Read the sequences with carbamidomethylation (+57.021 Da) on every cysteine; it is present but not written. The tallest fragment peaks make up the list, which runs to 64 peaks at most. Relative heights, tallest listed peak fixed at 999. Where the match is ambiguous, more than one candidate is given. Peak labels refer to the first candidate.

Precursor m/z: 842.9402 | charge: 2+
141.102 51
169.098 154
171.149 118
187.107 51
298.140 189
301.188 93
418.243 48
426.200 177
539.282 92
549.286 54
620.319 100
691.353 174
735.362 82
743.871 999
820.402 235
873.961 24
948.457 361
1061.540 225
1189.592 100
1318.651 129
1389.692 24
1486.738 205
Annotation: 141.102 is int PA-CO, 169.098 is int PA, 171.149 is a2, 298.140 is int PAE, 418.243 is y4, 426.200 is int PAEQ, 539.282 is int PAEQL, 549.286 is y5, 620.319 is y6, 691.353 is y7, 735.362 is y14-NH3++, 743.871 is y14++, 820.402 is y8, 948.457 is y9, 1061.540 is y10, 1189.592 is y11, 1318.651 is y12, 1389.692 is y13, 1486.738 is y14
Sequence: VVPAEQLQEAAMTAAR
Estimated confidence: very high
Modifications: none
Theoretical neutral mass: 1683.8614 Da
Matched intensity: 95%
Bond coverage: 11 of 15
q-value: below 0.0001
From protein: Enoyl-CoA hydratase/isomerase family protein (PP_1845, Q88LT2)
Residues: 177-192
Taxon: Pseudomonas putida

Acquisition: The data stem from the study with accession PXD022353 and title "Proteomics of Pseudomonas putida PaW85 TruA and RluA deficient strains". The analysed material came from Pseudomonas putida KT2440. Conditions of this sample: strain: PaW85 (KT2440 isogenic); material: whole cells; genotype: truA deletion; medium: M9 glucose + casamino acids; time: mid-log phase. Digestion of the proteins employed trypsin. Instrument for these spectra: LTQ Orbitrap XL.